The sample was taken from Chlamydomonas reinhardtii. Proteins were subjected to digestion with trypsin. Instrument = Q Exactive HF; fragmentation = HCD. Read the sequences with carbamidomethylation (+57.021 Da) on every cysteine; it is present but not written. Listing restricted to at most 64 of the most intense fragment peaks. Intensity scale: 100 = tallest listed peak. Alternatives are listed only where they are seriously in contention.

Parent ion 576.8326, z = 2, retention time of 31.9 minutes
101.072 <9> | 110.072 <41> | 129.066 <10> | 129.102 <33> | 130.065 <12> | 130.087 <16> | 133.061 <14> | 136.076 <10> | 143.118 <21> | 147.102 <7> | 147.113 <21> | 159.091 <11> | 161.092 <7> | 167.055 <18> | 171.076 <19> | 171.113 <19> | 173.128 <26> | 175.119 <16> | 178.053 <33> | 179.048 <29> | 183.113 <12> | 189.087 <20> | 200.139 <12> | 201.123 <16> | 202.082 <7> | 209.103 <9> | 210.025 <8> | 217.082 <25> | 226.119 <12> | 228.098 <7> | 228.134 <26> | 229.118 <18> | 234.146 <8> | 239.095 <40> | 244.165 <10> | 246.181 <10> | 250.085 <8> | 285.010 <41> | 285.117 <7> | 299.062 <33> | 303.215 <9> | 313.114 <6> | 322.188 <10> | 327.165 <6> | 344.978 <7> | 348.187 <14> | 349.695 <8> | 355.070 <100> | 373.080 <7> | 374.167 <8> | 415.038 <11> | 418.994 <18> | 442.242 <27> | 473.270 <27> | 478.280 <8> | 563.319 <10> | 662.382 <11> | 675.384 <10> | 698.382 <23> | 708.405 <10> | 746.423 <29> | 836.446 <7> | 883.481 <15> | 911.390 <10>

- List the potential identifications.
    AVVHAMLGQVK (confidence 99%)

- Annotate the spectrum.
  101.072 (Q immonium), 110.072 (H immonium), 129.102 (y1-H2O), 130.087 (y1-NH3), 143.118 (a2), 147.113 (y1), 171.113 (b2), 246.181 (y2), 442.242 (y8^2), 478.280 (b5), 675.384 (y6), 746.423 (y7), 883.481 (y8)